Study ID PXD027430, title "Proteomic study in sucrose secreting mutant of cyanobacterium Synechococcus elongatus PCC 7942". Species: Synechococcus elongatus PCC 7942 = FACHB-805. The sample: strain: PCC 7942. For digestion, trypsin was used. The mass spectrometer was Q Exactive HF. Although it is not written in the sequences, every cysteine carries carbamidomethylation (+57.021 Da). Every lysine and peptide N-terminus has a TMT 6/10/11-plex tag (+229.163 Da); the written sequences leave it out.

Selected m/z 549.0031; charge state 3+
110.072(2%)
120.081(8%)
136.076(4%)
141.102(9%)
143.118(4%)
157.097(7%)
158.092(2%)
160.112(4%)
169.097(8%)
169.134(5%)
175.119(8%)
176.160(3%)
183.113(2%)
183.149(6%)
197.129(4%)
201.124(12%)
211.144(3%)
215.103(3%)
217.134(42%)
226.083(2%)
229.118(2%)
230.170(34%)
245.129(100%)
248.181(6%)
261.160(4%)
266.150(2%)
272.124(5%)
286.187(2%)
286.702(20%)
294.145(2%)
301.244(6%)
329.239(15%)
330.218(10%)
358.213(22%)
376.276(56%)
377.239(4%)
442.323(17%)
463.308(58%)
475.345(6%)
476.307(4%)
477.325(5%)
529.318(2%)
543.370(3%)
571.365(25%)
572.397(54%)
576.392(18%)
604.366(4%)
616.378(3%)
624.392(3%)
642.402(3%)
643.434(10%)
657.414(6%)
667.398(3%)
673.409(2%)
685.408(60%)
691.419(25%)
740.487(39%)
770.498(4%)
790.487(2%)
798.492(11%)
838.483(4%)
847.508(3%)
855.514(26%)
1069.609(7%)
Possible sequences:
  VLENLGVDLSK, 0.99
Intensity explained: 50% | Cleavages seen: 10 of 10 | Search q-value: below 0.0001 | Order not shown by the fragments: none
Matched peaks:
| m/z | ion |
|---|---|
| 157.097 | int. GV |
| 183.113 | int. LS-18 |
| 201.124 | int. LS |
| 215.103 | int. VD |
| 229.118 | int. DL |
| 230.170 | whole tag |
| 272.124 | int. GVD |
| 301.244 | a1 |
| 329.239 | b1 |
| 376.276 | y1 |
| 442.323 | b2 |
| 463.308 | y2 |
| 543.370 | a3 |
| 571.365 | b3 |
| 576.392 | y3 |
| 657.414 | a4 |
| 667.398 | b4-18 |
| 673.409 | y4-18 |
| 685.408 | b4 |
| 691.419 | y4 |
| 770.498 | a5 |
| 790.487 | y5 |
| 798.492 | b5 |
| 838.483 | b6-17 |
| 847.508 | y6 |
| 855.514 | b6 |
| 1069.609 | b8 |